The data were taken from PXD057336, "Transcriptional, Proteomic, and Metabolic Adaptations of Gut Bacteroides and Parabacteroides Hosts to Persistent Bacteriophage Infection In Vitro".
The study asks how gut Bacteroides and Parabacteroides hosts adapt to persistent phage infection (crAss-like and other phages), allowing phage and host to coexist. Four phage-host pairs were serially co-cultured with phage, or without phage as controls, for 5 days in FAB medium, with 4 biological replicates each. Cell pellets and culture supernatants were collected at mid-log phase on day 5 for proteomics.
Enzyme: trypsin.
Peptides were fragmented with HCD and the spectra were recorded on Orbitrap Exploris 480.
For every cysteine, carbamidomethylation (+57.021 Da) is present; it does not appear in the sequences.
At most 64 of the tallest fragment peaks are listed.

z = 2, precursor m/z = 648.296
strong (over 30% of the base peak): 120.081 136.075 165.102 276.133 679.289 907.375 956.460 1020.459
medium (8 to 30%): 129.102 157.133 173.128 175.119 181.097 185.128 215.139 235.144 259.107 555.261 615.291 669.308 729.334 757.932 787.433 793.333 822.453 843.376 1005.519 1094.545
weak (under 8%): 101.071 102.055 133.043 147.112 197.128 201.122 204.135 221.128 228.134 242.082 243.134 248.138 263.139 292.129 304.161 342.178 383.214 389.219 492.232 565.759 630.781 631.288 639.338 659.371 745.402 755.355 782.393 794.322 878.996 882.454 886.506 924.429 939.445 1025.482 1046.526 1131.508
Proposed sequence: FQLNNPMM[Oxidation]ER - low; else FQLNNPM[Oxidation]MER - low
Too few site-determining ions to place the modification firmly.
Assignments (first sequence):
imm Q: 101.071
imm E: 102.055
imm F: 120.081
y1: 175.119
int LN: 228.134
a2: 248.138
b2-NH3: 259.107
b2: 276.133
y2: 304.161
int LNN: 342.178
b3: 389.219
y9-H2O 2+: 565.759
y5-CH4SO: 615.291
y5: 679.289
y6-CH4SO: 729.334
y6: 793.333
y7-CH4SO: 843.376
y7: 907.375
y8-CH4SO: 956.460
y8: 1020.459
Looks chimeric with: YVEGAKPWGEKADIALPSATQNELNGDHAR [z=5] - b2 263.139, y3 383.214, y5 555.261, y6 669.308, y7 782.393